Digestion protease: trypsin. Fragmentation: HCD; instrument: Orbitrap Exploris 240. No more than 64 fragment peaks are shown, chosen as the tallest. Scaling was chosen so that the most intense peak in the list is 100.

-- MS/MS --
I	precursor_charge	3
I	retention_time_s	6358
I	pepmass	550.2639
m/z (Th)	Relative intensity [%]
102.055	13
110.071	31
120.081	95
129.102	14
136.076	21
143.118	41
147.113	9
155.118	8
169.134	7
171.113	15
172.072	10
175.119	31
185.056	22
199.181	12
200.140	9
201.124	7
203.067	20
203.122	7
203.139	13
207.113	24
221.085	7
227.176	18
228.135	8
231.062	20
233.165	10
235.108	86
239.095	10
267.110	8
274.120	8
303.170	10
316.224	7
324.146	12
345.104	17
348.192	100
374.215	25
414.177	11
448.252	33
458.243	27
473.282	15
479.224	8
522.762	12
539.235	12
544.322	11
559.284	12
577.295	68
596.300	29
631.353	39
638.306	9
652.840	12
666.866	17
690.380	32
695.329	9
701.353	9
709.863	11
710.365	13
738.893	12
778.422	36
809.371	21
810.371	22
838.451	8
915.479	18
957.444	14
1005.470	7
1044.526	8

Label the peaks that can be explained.
102.055: imm. E
110.071: imm. H
120.081: imm. F
175.119: y_1
203.067: a_2
231.062: b_2
345.104: b_3
374.215: y_3
414.177: FEH internal
458.243: y_8^2
473.282: y_4
522.762: y_9^2
544.322: y_5
596.300: y_10^2
631.353: y_6
652.840: y_11^2
701.353: y_12-NH3^2
709.863: y_12^2
710.365: y_12^2 isotope
778.422: y_7
915.479: y_8
1044.526: y_9

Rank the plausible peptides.
DDNLFEHFSAVAQR 0.99

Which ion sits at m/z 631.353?
Identity of m/z 631.353: y_6 - the last 6 residues (SAVAQR), charge 1+.

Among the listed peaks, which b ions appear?
b2 and b3.

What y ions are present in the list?
y1, y3, y4, y5, y6, y7, y8, y9, y10, y11 and y12.